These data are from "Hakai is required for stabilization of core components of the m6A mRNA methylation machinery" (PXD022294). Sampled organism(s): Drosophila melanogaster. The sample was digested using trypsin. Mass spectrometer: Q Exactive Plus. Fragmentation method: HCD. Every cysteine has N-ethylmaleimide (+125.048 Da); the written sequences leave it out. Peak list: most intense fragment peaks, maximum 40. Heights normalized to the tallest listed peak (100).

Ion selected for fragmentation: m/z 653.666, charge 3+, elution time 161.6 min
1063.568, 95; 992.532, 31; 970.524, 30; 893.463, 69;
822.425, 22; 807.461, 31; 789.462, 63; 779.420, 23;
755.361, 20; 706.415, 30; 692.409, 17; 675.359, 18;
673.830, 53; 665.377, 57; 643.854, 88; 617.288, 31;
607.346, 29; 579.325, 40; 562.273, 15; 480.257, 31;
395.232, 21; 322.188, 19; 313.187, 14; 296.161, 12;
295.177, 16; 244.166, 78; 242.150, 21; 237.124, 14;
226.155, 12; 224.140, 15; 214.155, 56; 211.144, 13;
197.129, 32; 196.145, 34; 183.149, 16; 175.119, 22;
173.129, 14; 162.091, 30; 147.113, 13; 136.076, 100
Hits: {"(+42.01)-FNNDKNLTYTVSYIPK": "low, 40%", "another sequence or form": "low, 60%"}
Fragment matches: 136.076 Imm-Y, 147.113 y1+, 162.091 a1+, 226.155 y2-H2O+, 244.166 y2+, 395.232 y7-H2O++, 607.346 y5+, 706.415 y6+, 807.461 y7+, 970.524 y8+